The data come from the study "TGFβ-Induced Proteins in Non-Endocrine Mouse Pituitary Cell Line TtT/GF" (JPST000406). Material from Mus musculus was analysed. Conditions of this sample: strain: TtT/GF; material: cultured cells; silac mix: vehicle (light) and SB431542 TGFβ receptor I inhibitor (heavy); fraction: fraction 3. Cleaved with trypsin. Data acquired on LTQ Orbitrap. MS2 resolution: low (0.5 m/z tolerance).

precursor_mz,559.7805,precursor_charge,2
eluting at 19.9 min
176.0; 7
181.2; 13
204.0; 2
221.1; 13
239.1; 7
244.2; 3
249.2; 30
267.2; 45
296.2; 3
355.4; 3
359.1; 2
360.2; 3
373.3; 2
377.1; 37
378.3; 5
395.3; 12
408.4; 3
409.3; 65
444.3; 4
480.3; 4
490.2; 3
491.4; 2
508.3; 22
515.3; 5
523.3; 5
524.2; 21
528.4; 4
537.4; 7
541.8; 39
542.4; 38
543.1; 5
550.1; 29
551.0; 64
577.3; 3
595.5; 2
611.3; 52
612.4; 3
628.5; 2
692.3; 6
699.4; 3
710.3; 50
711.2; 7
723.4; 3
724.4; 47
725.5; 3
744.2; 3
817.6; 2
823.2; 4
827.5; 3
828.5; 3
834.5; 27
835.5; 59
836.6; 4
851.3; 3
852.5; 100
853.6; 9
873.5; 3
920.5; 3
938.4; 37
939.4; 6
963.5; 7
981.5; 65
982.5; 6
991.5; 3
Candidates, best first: {"HEQISDLDR(+6)": "near certain"}
Modified residues: a heavy SILAC label on R9 | Intensity explained: 73% | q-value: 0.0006 | Species: Mus musculus | Observed mass: 1117.546 Da
Fragment annotation: y1 at 181.2; a2 at 239.1; b2-18 at 249.2; b2 at 267.2; y2 at 296.2; b3-18 at 377.1; b3 at 395.3; y3 at 409.3; a4 at 480.3; b4-18 at 490.2; b4 at 508.3; y4 at 524.2; parent-18^2+ at 551.0; b5-18 at 577.3; b5 at 595.5; y5 at 611.3; y5 isotope at 612.4; b6-18 at 692.3; b6 at 710.3; b6 isotope at 711.2; y6 at 724.4; y6 isotope at 725.5; y7-18 at 834.5; y7 at 852.5; y7 isotope at 853.6; b8-18 at 920.5; b8 at 938.4; b8 isotope at 939.4; y8-18 at 963.5; y8 at 981.5; y8 isotope at 982.5